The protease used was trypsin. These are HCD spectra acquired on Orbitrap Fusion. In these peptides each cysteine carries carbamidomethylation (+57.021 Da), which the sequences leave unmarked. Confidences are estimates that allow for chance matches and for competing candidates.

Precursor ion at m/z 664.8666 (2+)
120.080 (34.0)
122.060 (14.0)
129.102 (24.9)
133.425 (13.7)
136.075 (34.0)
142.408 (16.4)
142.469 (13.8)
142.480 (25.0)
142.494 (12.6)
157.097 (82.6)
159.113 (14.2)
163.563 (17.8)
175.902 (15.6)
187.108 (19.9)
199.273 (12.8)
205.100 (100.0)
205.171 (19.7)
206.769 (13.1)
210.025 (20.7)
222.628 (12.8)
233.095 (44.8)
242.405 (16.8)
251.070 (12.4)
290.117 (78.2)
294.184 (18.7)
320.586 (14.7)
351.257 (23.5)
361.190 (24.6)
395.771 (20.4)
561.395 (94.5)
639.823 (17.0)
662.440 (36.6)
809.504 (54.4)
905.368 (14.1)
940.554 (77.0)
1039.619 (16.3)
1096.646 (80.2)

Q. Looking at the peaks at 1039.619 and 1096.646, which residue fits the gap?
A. The two peaks differ by 57.027; this matches glycine (G), residue mass 57.021.

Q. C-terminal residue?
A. That is lysine (K).

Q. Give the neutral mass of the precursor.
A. Evaluating 2 × (m/z − 1.00728) gives 1327.719 Da.

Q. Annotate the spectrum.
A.
ion	m/z
y3 +TVK[Label:2H(4)]	351.257
y5 +PL	561.395
y6 +T	662.440
y7 +F	809.504
y8 +M	940.554
y9 +V	1039.619
y10 +G	1096.646
b2 +TM	233.095
b3 +G	290.117
a2	205.100
int GV-CO	129.102
int GV	157.097
F immonium	120.080

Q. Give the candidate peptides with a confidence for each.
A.
1. TMGVMFTPLTVK[Label:2H(4)] 99%

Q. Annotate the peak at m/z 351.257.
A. m/z 351.257: y3, the last 3 residues (TVK), charge 1+.

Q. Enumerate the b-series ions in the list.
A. b2 and b3.

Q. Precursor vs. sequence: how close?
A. The calculated m/z equals 664.8664; accordingly, the error equals +0.4 ppm.

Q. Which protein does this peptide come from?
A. Eukaryotic translation initiation factor 3 subunit F (EIF3F, O00303), residues 227 to 238.